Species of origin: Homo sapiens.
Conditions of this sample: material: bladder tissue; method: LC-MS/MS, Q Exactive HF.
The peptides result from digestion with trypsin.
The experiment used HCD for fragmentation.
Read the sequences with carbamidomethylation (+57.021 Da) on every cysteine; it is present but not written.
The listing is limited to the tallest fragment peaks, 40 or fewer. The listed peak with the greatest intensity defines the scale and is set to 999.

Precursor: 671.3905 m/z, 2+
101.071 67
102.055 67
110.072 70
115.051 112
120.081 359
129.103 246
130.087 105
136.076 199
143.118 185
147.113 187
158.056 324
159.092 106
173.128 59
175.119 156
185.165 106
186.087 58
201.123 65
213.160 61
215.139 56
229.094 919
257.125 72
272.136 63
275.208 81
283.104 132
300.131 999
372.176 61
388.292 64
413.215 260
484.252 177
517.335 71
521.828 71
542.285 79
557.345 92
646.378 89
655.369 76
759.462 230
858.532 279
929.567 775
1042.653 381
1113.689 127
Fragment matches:
y1 +K 147.113
y2 +K 275.208
y3 +L 388.292
y4 +E 517.335
y5 +E 646.378
y6 +L 759.462
y7 +V 858.532
y8 +A 929.567
y9 +I 1042.653
y9²⁺ 521.828
y10 +A 1113.689
y10²⁺ 557.345
b1 +[Carbamyl]-N 158.056
b2 +A 229.094
b3 +A 300.131
b4 +I 413.215
b5 +A 484.252
y1-H2O 129.103
y1-NH3 130.087
b3-NH3 283.104
a3 272.136
internal-VL-CO 185.165
internal-VL 213.160
internal-LEE 372.176
imm(E) 102.055
Proposed peptide: [Carbamyl]-NAAIAVLEELKK
Probability correct: 0.99
Elemental formula: C59H104N16O19
Theoretical neutral mass: 1340.7664 Da
Intensity explained: 78%
Protein: Double-stranded RNA-binding protein Staufen homolog 1 (STAU1, O95793)
Order taken from the database: none